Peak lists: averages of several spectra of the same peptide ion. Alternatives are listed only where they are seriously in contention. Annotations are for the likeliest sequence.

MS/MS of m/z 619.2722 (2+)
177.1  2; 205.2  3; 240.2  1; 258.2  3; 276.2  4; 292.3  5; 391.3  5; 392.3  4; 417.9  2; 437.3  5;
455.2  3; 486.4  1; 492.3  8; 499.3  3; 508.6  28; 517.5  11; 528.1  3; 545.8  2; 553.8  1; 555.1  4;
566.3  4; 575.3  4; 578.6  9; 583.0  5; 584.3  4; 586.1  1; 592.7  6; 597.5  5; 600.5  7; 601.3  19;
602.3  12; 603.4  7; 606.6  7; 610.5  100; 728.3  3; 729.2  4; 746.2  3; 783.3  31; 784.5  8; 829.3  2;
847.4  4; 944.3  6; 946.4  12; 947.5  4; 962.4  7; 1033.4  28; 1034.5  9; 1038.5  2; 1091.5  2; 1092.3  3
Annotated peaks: y(2) 276.2, y(3) 391.3, y(4) 492.3, y(6) 783.3, y(7) 946.4, y(8) 1033.4, y(8)^2+ 517.5, b(2) 205.2, b(3) 292.3, b(4) 455.2, b(6) 746.2, b(7) 847.4, b(8) 962.4, b(9) 1091.5, y(2)-H2O 258.2, b(4)-H2O 437.3, b(5)-NH3 601.3, b(6)-H2O 728.3, b(6)-NH3 729.2, b(7)-H2O 829.3, b(8)-H2O 944.3, a(2) 177.1, precursor-H2O^2+ 610.5, y(7) iso1 947.5, y(8) iso1 1034.5
Matches:
1. GFSYYQTDEK, probability 99%
Chemical formula: C56H76N12O20; Calculated monoisotopic mass: 1236.5299 Da; Explained intensity: 68%; Source protein: SAGA complex/NuA4 acetyltransferase complex subunit Tra1 (tra1, Q9HFE8); Residues: 562-571; Species: Schizosaccharomyces pombe; Stretches of unproven order: G1-F2, Y5-Q6

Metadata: Species: Schizosaccharomyces pombe. Fragmentation technique: CID. The fragment scans are low resolution (about ±0.5 m/z).